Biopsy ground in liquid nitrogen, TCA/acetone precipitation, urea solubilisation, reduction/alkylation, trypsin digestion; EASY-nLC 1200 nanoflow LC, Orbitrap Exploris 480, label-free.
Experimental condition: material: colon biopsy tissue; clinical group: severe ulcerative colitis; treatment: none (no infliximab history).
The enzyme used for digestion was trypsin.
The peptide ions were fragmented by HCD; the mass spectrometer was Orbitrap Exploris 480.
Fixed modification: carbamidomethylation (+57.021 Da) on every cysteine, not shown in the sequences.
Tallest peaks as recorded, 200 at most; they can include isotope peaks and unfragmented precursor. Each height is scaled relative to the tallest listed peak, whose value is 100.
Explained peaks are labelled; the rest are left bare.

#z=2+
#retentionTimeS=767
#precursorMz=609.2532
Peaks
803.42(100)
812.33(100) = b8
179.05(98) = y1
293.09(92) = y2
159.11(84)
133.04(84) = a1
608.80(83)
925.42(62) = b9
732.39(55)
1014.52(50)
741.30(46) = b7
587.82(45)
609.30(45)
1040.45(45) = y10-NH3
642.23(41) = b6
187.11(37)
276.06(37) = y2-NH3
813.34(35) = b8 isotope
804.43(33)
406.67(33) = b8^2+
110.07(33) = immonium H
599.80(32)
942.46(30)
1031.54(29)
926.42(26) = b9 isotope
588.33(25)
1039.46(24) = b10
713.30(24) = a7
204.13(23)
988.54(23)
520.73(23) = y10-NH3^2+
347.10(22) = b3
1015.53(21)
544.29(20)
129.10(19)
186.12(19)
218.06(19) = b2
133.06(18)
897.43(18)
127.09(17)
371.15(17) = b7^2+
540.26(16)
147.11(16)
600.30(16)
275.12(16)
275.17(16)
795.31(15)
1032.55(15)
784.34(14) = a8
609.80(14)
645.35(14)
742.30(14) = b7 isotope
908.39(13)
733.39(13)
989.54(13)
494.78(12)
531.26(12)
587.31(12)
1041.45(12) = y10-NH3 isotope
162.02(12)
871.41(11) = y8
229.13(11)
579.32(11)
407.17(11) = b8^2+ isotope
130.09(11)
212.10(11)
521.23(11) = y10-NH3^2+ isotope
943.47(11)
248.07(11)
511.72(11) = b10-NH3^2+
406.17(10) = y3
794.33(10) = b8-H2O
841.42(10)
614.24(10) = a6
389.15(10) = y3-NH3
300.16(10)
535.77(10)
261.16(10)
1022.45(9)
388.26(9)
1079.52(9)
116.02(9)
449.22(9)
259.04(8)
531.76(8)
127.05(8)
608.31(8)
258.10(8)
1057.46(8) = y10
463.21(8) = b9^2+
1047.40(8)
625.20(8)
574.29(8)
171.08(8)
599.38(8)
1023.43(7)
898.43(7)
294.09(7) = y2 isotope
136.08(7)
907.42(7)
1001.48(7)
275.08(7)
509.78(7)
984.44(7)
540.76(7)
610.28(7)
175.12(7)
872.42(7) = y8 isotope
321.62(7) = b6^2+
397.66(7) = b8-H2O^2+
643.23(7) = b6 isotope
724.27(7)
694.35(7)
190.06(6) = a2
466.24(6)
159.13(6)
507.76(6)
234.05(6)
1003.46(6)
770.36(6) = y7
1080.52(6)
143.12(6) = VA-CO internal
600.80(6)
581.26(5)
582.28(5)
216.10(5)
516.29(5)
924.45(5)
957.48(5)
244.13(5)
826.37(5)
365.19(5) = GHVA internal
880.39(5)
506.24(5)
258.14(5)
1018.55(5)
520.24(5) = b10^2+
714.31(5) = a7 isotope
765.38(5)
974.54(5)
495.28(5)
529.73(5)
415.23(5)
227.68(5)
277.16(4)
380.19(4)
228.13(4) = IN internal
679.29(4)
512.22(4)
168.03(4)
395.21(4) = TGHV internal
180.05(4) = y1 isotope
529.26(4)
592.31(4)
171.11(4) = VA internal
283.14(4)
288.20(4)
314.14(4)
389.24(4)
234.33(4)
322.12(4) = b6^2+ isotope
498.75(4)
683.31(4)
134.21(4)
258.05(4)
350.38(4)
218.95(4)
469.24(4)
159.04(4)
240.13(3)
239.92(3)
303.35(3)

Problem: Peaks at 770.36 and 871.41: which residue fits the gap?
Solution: With a residue mass of 101.05, threonine (T) matches the gap of 101.05.

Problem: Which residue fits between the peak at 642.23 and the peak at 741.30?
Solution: The peaks are 99.07 apart, matching valine (V) with residue mass 99.07.

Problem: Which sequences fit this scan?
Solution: CGETGHVAINC 99%

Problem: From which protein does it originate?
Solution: CCHC-type zinc finger nucleic acid binding protein (CNBP, P62633), residues 140 to 150.

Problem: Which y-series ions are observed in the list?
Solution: y1, y2, y3, y7, y8 and y10.